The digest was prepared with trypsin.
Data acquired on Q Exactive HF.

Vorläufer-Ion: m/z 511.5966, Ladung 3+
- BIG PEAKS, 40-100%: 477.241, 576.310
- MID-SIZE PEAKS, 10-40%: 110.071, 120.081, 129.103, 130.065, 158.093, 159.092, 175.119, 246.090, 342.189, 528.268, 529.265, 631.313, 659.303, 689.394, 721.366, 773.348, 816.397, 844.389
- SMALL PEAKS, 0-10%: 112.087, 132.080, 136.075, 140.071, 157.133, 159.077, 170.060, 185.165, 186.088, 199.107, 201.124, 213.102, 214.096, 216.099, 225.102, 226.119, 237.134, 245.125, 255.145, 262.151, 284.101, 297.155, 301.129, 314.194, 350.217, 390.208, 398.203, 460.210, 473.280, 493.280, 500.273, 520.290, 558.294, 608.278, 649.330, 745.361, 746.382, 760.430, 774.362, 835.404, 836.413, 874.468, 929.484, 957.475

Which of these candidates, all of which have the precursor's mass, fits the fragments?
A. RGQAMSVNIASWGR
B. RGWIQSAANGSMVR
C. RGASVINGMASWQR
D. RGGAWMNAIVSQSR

D. Matching b and y ions: 4 for A, 1 for B, 3 for C and 14 for D.

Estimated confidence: 99%
Fragment annotation:
- immonium R-17, 112.087
- y1-17, 158.093
- immonium W, 159.092
- y1, 175.119
- internal NA, 186.088
- internal SQ, 216.099
- y2-17, 245.125
- internal MN, 246.090
- y2, 262.151
- a4, 314.194
- b4, 342.189
- y3, 390.208
- y4-17, 460.210
- y4, 477.241
- a5, 500.273
- b5, 528.268
- y5-18, 558.294
- y5, 576.310
- a6, 631.313
- b6, 659.303
- y6, 689.394
- a7, 745.361
- y7, 760.430
- b7, 773.348
- a8, 816.397
- b8, 844.389
- y8, 874.468
- b9, 957.475
Probable second peptide in the scan: VHLYDGTPETFPR/3 at m/z 511.26, with b2 237.134, b3 350.217, y4 520.290, y5 649.330, y6 746.382